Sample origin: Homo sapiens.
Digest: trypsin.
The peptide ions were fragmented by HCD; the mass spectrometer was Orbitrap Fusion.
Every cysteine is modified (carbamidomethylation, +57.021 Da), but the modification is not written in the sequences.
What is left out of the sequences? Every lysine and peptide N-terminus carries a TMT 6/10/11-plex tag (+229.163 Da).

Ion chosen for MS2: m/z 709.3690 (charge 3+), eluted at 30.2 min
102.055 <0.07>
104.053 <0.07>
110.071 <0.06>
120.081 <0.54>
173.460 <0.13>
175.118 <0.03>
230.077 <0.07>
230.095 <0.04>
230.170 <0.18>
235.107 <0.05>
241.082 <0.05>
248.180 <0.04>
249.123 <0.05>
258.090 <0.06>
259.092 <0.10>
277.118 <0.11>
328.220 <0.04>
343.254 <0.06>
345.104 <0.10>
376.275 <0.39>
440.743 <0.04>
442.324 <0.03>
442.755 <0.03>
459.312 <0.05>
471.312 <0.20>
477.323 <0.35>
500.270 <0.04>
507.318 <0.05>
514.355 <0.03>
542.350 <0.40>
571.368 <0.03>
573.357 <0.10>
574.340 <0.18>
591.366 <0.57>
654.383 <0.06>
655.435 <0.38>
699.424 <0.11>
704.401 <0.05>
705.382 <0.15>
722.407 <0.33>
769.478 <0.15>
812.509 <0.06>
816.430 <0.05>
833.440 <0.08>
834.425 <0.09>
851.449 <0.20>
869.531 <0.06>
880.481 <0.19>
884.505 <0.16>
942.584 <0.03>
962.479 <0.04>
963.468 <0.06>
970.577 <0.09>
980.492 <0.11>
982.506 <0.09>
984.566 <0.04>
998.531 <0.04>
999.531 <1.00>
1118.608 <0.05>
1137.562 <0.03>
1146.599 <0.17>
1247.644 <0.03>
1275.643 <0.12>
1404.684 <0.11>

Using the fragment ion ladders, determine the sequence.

The 3+ precursor ion, m/z 709.3690, has neutral mass 2125.085 Da.

y series, C-terminal residue first, counted from water plus a proton (19.018):
y1 376.275: +357.257 = K(+229.16)
y2 477.323: +101.048 = T
y3 591.366: +114.043 = N
y4 722.407: +131.041 = M
y5 851.449: +129.042 = E
y6 980.492: +129.043 = E
Subtract the last y ion from the whole peptide (MH+): 1145.60 = residues not identified by this step

b ladder, starting at 1.007 for a proton, read from the N-terminus:
b1 343.254: +342.247 = L/I with the terminal +229.16
b2 471.312: +128.058 = Q
b3 542.350: +71.038 = A
b4 655.435: +113.085 = L/I
b5 769.478: +114.043 = N
b6 884.505: +115.027 = D
b7 999.531: +115.026 = D
b8 1146.599: +147.068 = F
b9 1275.643: +129.044 = E
b10 1404.684: +129.041 = E

The peptide that matches is LQALNDDFEEMNTK, with a calculated mass of 2125.077 Da. The masses do not tell L from I, so that choice is not read from the ladders.

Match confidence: 0.99
Peak assignments:
imm(E) 102.055
imm(M) 104.053
imm(F) 120.081
ND internal 230.077
whole tag 230.170
EE-H2O internal 241.082
FE-CO internal 249.123
EE internal 259.092
FE internal 277.118
b1 343.254
NDD internal 345.104
y1 376.275
y2-H2O 459.312
b2 471.312
y2 477.323
a3 514.355
b3 542.350
y3-H2O 573.357
y3-NH3 574.340
y3 591.366
b4 655.435
y4-H2O 704.401
y4-NH3 705.382
y4 722.407
b5 769.478
y5-H2O 833.440
y5-NH3 834.425
y5 851.449
b6 884.505
y6-H2O 962.479
y6-NH3 963.468
y6 980.492
b7-NH3 982.506
b7 999.531
a8 1118.608
b8 1146.599
a9 1247.644
b9 1275.643
b10 1404.684